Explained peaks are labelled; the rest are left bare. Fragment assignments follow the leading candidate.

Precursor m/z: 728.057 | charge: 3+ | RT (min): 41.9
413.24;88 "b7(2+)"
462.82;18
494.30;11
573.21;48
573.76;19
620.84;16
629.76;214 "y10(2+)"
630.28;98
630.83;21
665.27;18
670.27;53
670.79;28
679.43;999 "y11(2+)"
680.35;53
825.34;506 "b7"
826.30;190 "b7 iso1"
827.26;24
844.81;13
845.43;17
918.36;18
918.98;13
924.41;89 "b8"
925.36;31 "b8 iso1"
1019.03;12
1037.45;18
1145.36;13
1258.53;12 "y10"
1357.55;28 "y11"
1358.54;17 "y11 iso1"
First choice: FAHLLDQVSRVDPEMRIR [uncertain, 60%]
Measured neutral mass: 2181.149 Da

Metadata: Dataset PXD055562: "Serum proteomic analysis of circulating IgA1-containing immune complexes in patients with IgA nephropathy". The specimen is from Homo sapiens. Digestion protease: trypsin. Analysis was carried out on LTQ Orbitrap Velos. Fragment tolerance: 0.5 m/z.